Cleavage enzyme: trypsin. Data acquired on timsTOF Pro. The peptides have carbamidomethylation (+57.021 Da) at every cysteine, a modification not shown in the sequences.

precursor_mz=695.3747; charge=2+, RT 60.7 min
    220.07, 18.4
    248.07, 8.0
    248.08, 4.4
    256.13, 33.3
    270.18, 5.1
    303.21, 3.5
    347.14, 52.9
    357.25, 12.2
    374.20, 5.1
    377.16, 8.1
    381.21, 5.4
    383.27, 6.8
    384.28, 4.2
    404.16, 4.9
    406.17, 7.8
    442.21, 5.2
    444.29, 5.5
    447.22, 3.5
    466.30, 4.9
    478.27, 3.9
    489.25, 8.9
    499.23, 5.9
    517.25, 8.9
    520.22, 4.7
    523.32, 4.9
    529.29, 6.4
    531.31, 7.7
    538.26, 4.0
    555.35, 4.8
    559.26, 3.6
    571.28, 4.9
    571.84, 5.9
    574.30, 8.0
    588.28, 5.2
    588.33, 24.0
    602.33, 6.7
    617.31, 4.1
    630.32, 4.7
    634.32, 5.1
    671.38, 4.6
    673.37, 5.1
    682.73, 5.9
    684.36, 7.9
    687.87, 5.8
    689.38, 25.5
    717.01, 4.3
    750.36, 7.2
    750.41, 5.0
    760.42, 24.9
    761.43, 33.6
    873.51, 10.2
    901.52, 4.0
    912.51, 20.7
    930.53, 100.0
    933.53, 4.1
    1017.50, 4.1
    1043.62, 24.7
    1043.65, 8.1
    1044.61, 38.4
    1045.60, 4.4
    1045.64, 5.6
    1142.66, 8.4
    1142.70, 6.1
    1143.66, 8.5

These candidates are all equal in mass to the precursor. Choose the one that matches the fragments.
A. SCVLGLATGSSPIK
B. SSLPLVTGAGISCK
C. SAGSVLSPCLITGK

A

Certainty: 0.99
Fragment ions: 357.25 (y3) | 444.29 (y4) | 531.31 (y5) | 588.33 (y6) | 689.38 (y7) | 760.42 (y8) | 873.51 (y9) | 930.53 (y10) | 1043.62 (y11) | 1142.66 (y12) | 571.84 (y12++) | 248.07 (b2) | 347.14 (b3) | 517.25 (b5) | 630.32 (b6) | 671.38 (y7-H2O) | 912.51 (y10-H2O) | 442.21 (b4-H2O) | 499.23 (b5-H2O) | 220.07 (a2) | 602.33 (a6) | 270.18 (internal VLG) | 383.27 (internal VLGL) | 1143.66 (y12 isotope)